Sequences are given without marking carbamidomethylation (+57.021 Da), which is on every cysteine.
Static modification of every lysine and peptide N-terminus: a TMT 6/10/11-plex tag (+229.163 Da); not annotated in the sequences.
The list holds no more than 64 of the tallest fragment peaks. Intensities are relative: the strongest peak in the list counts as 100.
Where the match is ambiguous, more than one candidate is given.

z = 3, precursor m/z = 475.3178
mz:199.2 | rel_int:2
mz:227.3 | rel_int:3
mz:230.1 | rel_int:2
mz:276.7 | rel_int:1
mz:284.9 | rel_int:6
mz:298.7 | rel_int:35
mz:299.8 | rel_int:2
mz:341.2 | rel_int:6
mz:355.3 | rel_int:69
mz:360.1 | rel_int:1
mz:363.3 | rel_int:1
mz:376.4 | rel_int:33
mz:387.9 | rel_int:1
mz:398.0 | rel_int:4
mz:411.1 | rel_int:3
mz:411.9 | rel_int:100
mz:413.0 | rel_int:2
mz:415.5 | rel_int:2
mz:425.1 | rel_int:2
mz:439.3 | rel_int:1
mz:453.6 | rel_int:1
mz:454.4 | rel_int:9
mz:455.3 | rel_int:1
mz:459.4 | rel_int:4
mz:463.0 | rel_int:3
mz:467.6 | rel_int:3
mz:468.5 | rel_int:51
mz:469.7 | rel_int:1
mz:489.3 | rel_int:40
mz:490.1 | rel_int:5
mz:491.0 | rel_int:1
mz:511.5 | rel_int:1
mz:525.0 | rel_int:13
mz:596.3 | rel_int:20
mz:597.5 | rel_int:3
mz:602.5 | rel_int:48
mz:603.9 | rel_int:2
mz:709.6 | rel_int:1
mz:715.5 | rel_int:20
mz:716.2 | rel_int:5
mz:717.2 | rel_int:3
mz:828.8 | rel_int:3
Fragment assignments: 376.4 is y1 +K; 489.3 is y2 +L; 602.5 is y3 +I; 715.5 is y4 +L; 828.8 is y5 +I; 459.4 is b3 +AAS; 596.3 is b4 +H; 298.7 is b4 2+; 355.3 is b5 2+ +I; 411.9 is b6 2+ +L; 468.5 is b7 2+ +I; 525.0 is b8 2+ +L
Call: AASHILILK
Conf.: confident
Alternative assignments: -
Mods: only the fixed ones; Chemical formula: C61[13C]8H120N14[15N]2O15; Calculated mass: 1422.9328 Da; Error: -0.9 ppm; Cleavages seen: 6 of 8; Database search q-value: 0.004; Taxon: Mus musculus

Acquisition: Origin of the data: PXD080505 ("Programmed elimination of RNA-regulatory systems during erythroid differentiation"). Species listed for the study: Homo sapiens and Mus musculus. Digestion enzyme: trypsin. Which fragmentation method? CID. Fragment m/z values are accurate only to about 0.5.